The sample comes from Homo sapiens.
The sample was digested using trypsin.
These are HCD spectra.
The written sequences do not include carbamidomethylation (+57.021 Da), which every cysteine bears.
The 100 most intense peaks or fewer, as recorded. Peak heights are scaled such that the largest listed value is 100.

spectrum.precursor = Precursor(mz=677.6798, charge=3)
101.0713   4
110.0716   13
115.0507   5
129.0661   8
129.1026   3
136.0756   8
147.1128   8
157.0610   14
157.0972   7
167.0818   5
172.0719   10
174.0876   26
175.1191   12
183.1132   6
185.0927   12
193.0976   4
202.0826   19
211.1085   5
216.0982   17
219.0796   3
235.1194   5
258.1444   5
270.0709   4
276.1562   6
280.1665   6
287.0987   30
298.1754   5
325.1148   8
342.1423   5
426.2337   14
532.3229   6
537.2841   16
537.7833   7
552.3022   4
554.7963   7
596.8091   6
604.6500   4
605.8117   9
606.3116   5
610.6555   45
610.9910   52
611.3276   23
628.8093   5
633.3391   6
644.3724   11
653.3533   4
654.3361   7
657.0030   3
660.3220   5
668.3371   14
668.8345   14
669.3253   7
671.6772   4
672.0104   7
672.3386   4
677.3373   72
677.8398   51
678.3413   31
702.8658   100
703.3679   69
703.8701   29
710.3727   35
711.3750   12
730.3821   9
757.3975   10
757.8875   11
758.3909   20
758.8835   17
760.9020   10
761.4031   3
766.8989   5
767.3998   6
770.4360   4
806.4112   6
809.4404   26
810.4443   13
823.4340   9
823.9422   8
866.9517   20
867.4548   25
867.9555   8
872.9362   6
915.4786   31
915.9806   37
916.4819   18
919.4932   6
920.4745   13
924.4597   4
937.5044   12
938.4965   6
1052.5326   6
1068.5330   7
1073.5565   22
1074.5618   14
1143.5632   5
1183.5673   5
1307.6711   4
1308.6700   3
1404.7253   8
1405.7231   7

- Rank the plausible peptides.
  1. NSPSLQPPHPGSSTPTLASR (0.99)

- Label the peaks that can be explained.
  101.0713 = Imm-Q, 110.0716 = Imm-H, 174.0876 = a2, 175.1191 = y1, 202.0826 = b2, 280.1665 = internal PSL-H2O, 298.1754 = internal PSL, 426.2337 = internal PSLQ, 537.2841 = y11^2, 537.7833 = y11^2 isotope, 596.8091 = y12-H2O^2, 605.8117 = y12^2, 606.3116 = y12^2 isotope, 610.6555 = y18^3, 610.9910 = y18^3 isotope, 611.3276 = y18^3 2nd isotope, 644.3724 = y6, 654.3361 = y13^2, 671.6772 = precursor-H2O^3, 672.0104 = precursor-NH3^3, 672.3386 = precursor-NH3^3 isotope, 702.8658 = y14^2, 703.3679 = y14^2 isotope, 703.8701 = y14^2 2nd isotope, 757.8875 = y15-H2O^2, 758.3909 = y15-H2O^2 isotope, 766.8989 = y15^2, 767.3998 = y15^2 isotope, 823.4340 = y16^2, 823.9422 = y16^2 isotope, 866.9517 = y17^2, 867.4548 = y17^2 isotope, 867.9555 = y17^2 2nd isotope, 915.4786 = y18^2, 915.9806 = y18^2 isotope, 916.4819 = y18^2 2nd isotope, 919.4932 = y9, 1073.5565 = y11, 1074.5618 = y11 isotope, 1307.6711 = y13, 1308.6700 = y13 isotope, 1404.7253 = y14, 1405.7231 = y14 isotope